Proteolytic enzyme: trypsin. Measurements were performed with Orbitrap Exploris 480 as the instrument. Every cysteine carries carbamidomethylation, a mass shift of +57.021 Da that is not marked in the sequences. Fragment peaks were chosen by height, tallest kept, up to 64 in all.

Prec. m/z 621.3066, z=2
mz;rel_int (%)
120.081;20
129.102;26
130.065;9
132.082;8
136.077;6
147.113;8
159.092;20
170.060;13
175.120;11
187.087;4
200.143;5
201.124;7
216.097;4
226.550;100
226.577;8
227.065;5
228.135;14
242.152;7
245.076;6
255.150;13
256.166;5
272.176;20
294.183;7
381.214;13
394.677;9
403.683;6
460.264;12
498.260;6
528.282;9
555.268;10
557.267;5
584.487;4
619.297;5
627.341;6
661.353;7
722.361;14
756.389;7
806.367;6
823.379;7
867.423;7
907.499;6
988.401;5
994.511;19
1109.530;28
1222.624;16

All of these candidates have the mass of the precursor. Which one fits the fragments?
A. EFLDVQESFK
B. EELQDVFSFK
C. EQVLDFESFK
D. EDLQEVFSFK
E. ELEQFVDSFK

D
For the b and y ions, the match counts are 3 for A, 5 for B, 3 for C, 7 for D and 3 for E.

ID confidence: near certain
Fragment annotation: y1 = 147.113; y2 = 294.183; y3 = 381.214; y4 = 528.282; y5 = 627.341; y6 = 756.389; b2 = 245.076; y1-H2O = 129.102; y7-NH3 = 867.423; b2-H2O = 227.065; imm F = 120.081